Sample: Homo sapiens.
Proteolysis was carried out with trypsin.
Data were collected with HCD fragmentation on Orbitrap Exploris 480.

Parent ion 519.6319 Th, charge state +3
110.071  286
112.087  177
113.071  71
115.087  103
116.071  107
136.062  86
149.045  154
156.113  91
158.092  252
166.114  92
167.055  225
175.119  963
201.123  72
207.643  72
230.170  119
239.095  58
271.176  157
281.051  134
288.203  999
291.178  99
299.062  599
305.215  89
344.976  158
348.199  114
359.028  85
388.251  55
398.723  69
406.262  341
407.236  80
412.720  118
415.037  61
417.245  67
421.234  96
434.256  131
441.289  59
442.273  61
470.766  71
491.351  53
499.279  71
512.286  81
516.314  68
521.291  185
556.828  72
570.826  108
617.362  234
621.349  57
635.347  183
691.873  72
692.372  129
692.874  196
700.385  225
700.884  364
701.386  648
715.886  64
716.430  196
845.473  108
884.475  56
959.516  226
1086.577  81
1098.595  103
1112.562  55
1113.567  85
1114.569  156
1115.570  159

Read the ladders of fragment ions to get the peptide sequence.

For precursor m/z 519.6319 and charge 3+: neutral mass 1555.874 Da.

y series, C-terminal end first, starting from the mass of water plus a proton (19.018):
y1 175.119: +156.101 = R
y2 288.203: +113.084 = L/I
y3 417.245: +129.042 = E
y4 516.314: +99.069 = V
y5 617.362: +101.048 = T
y6 716.430: +99.068 = V
y7 845.473: +129.043 = E
y8 959.516: +114.043 = N
From the final y ion to the full peptide (MH+): 597.37 = tentatively H + R, after taking off the terminal +304.21, order unknown

What the steps support is <597.37>NEVTVELR; they leave the rest open. L is written for L/I.

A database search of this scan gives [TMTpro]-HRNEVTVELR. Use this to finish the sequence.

597.37 Da is [TMTpro]-HR, whose residues add up to 597.367.
Peptide mass: 1555.876 Da (calculated).

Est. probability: 99%
Peak labels: 110.07 immonium H, 112.09 immonium R-NH3, 158.09 y_1-NH3, 175.12 y_1, 201.12 internal VT, 271.18 y_2-NH3, 288.20 y_2, 291.18 b_2-NH3 2+, 305.22 intact tag, 348.20 b_3-NH3 2+, 412.72 b_4-NH3 2+, 417.25 y_3, 421.23 b_4 2+, 442.27 b_1, 470.77 b_5 2+, 512.29 b_6-H2O 2+, 516.31 y_4, 521.29 b_6 2+, 570.83 b_7 2+, 617.36 y_5, 635.35 b_8 2+, 716.43 y_6, 845.47 y_7, 959.52 y_8, 1098.60 y_9-NH3